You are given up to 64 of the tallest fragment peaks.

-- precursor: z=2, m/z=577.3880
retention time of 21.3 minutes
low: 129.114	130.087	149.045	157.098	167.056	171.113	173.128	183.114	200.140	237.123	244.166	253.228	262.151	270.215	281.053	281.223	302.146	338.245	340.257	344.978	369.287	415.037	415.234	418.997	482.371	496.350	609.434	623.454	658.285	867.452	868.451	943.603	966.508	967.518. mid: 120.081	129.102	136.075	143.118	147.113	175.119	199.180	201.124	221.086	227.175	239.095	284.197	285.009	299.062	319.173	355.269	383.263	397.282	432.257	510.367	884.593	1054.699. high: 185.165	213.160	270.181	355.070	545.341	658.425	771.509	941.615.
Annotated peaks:
m/z 941.62: y9
m/z 185.17: a2
m/z 771.51: y7
m/z 658.43: y6
m/z 270.18: b3
m/z 213.16: b2
m/z 545.34: y5
m/z 284.20: LGL internal
m/z 319.17: y3
m/z 432.26: y4
m/z 175.12: y1
m/z 397.28: LGLL internal
m/z 355.27: a4
m/z 1054.70: y10
m/z 383.26: b4
m/z 884.59: y8
m/z 227.18: LL internal
m/z 143.12: LG-CO internal
m/z 199.18: LL-CO internal
m/z 496.35: b5
m/z 609.43: b6
m/z 415.23: y4-NH3
m/z 340.26: LLL internal
m/z 171.11: LG internal
m/z 302.15: y3-NH3
m/z 129.11: immonium R
m/z 262.15: y2
Top candidate: VLGLLLLLGSR
Posterior probability: 0.99
Chemical formula: C54H100N14O13 | Calculated monoisotopic mass: 1152.7594 Da | Cleavages seen: 10 of 10 | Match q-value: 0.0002 | Precursor neutral mass: 1152.761 Da | Stretches of unproven order: none

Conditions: Recorded for this sample: strain: H9c2. Enzymatic digestion was performed using trypsin. Fragmentation type: HCD.